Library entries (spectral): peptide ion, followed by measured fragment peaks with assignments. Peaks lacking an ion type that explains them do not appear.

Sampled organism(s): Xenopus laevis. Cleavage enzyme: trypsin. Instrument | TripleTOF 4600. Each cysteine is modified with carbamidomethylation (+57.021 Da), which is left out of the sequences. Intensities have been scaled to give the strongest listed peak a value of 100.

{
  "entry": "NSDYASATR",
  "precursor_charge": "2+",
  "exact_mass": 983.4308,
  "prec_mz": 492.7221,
  "peak_mz": [202.083,276.165,300.079,317.109,347.202,434.238,487.268,505.275,668.341,765.338,783.368,852.397,870.396],
  "h": [25,7,12,16,10,63,3,76,80,8,100,4,16],
  "annotation": ["b_2","y_2","b_3-17","b_3","y_3","y_4","y_5-18","y_5","y_6","y_7-18","y_7","y_8-18","y_8"]
}
How sure: confident, 99%

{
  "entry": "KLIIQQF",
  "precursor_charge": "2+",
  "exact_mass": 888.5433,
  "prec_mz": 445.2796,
  "peak_mz": [276.134,277.123,294.150,327.275,355.264,468.358,518.271,578.402,579.386,596.421,706.462,707.453],
  "h": [32,62,32,30,77,100,26,17,42,35,13,21],
  "annotation": ["y_2-18","y_2-17","y_2","a_3","b_3","b_4","y_4-17","b_5-18","b_5-17","b_5","b_6-18","b_6-17"]
}
How sure: probable, 85%

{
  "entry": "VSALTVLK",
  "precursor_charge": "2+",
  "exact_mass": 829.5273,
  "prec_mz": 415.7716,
  "peak_mz": [240.135,260.194,314.204,359.261,454.267,460.317,553.343,573.400,626.422,644.439,713.457,731.469,830.540],
  "h": [8,8,5,9,17,25,2,22,3,100,10,3,47],
  "annotation": ["b_3-18","y_2","y_6-17^2","y_3","b_5-18","y_4","b_6-18","y_5","y_6-18","y_6","y_7-18","y_7","prec"]
}
How sure: confident, 99%